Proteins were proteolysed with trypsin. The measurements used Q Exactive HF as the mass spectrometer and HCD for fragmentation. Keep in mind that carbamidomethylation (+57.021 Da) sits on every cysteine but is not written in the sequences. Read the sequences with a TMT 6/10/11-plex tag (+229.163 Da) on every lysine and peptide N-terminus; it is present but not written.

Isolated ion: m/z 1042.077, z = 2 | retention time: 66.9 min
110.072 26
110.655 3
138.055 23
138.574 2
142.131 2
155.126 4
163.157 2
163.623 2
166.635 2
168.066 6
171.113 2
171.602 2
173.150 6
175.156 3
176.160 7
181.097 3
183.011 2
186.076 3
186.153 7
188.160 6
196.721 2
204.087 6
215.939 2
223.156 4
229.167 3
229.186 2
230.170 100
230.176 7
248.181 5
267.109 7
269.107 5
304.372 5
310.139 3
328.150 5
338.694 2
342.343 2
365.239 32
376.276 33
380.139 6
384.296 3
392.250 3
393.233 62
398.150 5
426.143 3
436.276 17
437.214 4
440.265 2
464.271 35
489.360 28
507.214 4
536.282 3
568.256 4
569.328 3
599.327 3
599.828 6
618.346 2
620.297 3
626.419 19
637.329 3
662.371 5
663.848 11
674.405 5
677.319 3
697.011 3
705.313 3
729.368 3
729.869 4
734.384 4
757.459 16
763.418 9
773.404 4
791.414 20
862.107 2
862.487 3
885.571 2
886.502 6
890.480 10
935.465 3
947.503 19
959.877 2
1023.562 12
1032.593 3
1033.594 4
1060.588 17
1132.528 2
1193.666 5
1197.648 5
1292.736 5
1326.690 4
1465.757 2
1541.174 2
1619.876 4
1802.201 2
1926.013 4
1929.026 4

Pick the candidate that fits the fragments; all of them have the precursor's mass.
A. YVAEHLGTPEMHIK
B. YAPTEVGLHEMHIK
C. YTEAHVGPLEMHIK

B. Series b and y, matched ions: 11 for A, 21 for B and 11 for C.

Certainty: firm
What each peak is:
110.072 → Imm-H
171.113 → int. GL
230.170 → whole tag
267.109 → int. HE
269.107 → int. MH
310.139 → int. PTE-H2O
328.150 → int. PTE
365.239 → a1+
376.276 → y1+
380.139 → int. HEM-H2O
393.233 → b1+
398.150 → int. HEM
436.276 → a2+
437.214 → int. GLHE
464.271 → b2+
489.360 → y2+
599.327 → b9++
626.419 → y3+
662.371 → b4+
663.848 → b10++
729.368 → b11++
729.869 → b11++ M+1
757.459 → y4+
763.418 → a5+
773.404 → b5-H2O+
791.414 → b5+
862.487 → a6+
886.502 → y5+
890.480 → b6+
947.503 → b7+
1023.562 → y6+
1032.593 → a8+
1033.594 → a8+ M+1
1060.588 → b8+
1193.666 → y8+
1197.648 → b9+
1292.736 → y9+
1326.690 → b10+
1619.876 → y12+